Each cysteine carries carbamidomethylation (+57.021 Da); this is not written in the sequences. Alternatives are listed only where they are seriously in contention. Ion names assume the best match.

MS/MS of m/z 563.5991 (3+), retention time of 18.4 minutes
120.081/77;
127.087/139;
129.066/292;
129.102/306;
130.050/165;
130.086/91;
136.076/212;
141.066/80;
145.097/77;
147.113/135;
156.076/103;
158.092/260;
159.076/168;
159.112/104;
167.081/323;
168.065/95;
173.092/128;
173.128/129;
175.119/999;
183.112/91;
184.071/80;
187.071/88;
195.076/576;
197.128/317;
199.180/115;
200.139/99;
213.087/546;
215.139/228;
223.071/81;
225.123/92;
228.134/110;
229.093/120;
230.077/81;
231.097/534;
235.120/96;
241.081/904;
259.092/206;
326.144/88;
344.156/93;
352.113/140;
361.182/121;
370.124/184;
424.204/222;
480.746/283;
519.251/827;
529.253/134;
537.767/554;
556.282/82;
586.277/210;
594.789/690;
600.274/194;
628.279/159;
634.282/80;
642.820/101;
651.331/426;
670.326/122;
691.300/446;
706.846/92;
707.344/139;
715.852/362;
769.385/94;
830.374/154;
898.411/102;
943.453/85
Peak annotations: 175.119: y1 +R; 361.182: y3 +GE; 519.251: y5 +GT; 634.282: y6 +D; 691.300: y7 +G; 424.204: y8²⁺ +R; 480.746: y9²⁺ +L; 537.767: y10²⁺ +N; 594.789: y11²⁺ +N; 651.331: y12²⁺ +L; 715.852: y13²⁺ +E; 259.092: b2 +EE; 158.092: y1-NH3; 344.156: y3-NH3; 830.374: y8-NH3; 943.453: y9-NH3; 529.253: y10-NH3²⁺; 586.277: y11-NH3²⁺; 642.820: y12-NH3²⁺; 706.846: y13-H2O²⁺; 707.344: y13-NH3²⁺; 241.081: b2-H2O; 370.124: b3-H2O; 231.097: a2; 141.066: GT-H2O internal; 159.076: GT internal; 187.071: GE internal; 200.139: LN-CO internal; 228.134: LN internal; 229.093: NN internal; 230.077: GDG internal
Peptide call: EEELNNLRGDGTGER 0.99
Modified residues: none
Molecular formula: C66H109N23O29
Calculated mass: 1687.7762 Da
Share of listed intensity explained: 61%
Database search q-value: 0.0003
Measured neutral mass: 1687.775 Da

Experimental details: The protease used was trypsin. Precursor fragmentation: HCD.